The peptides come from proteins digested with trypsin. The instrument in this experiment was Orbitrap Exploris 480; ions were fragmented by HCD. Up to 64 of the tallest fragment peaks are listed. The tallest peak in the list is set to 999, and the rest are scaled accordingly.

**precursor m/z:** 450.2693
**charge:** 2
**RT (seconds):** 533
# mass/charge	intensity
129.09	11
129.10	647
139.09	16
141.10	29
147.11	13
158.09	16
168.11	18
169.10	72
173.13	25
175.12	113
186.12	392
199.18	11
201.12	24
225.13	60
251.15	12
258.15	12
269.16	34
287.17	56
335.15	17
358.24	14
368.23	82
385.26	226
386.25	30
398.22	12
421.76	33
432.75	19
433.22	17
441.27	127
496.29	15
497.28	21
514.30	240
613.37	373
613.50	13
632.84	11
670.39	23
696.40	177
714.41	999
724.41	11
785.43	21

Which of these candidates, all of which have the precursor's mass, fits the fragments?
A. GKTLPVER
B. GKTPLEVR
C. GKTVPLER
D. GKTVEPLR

D, namely GKTVEPLR.

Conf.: 99%
Ion assignments: 175.12 (y1); 385.26 (y3); 514.30 (y4); 613.37 (y5); 714.41 (y6); 421.76 (y7++); 186.12 (b2); 287.17 (b3); 258.15 (b5++); 158.09 (y1-NH3); 496.29 (y4-H2O); 696.40 (y6-H2O); 168.11 (b2-H2O); 169.10 (b2-NH3); 269.16 (b3-H2O); 368.23 (b4-H2O); 441.27 (precursor-H2O++); 173.13 (int TV-CO); 201.12 (int TV)